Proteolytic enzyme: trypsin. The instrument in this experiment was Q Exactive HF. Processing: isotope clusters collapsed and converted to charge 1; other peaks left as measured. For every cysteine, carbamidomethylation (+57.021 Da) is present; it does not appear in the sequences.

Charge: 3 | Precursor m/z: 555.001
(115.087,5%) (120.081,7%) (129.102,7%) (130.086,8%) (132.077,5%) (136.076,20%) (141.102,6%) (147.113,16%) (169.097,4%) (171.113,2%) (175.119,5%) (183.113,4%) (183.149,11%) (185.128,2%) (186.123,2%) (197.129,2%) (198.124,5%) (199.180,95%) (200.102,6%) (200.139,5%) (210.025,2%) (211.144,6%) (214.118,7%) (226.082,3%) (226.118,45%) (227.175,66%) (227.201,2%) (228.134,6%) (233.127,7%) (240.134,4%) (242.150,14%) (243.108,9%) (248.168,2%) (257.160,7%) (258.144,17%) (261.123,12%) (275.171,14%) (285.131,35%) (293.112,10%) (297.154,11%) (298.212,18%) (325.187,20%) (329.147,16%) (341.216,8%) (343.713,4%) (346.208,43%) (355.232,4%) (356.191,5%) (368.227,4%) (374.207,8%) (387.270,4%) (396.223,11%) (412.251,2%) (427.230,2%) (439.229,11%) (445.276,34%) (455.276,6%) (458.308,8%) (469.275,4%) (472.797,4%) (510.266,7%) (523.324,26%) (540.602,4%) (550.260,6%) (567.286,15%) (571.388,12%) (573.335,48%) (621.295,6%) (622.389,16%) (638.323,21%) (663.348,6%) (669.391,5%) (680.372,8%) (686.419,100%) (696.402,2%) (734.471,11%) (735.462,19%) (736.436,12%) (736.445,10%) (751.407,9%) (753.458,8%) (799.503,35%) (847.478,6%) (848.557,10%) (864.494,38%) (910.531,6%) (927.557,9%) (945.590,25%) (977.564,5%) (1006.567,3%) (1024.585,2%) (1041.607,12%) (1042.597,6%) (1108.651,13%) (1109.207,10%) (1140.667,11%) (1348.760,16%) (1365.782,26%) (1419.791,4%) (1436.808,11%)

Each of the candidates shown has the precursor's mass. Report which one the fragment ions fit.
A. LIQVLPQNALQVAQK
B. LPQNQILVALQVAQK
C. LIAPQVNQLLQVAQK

Select C (LIAPQVNQLLQVAQK). Ion types: b and y; matched: 11 for A, 9 for B and 19 for C.

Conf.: 99%
Fragment annotation: 686.419 [y6]; 199.180 [a2]; 227.175 [b2]; 573.335 [y5]; 226.118 [int(PQ)]; 346.208 [y3]; 864.494 [b8]; 799.503 [y7]; 445.276 [y4]; 523.324 [b5]; 1365.782 [y12]; 325.187 [int(PQV)]; 298.212 [b3]; 258.144 [y2-NH3]; 147.113 [y1]; 622.389 [b6]; 1348.760 [y12-NH3]; 567.286 [int(PQVNQ)]; 275.171 [y2]; 242.150 [int(QL)]; 736.436 [b7]; 1041.607 [y9]; 439.229 [int(PQVN)]; 297.154 [int(APQ)]; 1140.667 [y10]; 396.223 [int(APQV)]; 1436.808 [y13]; 243.108 [int(NQ)]; 927.557 [y8]; 680.372 [int(PQVNQL)]; 130.086 [y1-NH3]; 341.216 [int(LQV)]; 129.102 [y1-H2O]; 257.160 [y2-H2O]; 214.118 [int(VN)]; 200.102 [int(AQ)]; 141.102 [int(AP-CO)]; 228.134 [int(QV)]; 910.531 [y8-NH3]; 356.191 [int(NQL)]; 200.139 [int(QV-CO)]; 198.124 [int(PQ-CO)]; 669.391 [y6-NH3]; 343.713 [y6++]; 469.275 [int(NQLL)]; 355.232 [int(QLL)]; 1419.791 [y13-NH3]; 169.097 [int(AP)]; 185.128 [int(IA)]; 171.113 [int(VA)]; 186.123 [int(VN-CO)]; 1024.585 [y9-NH3]; 427.230 [int(QVAQ)]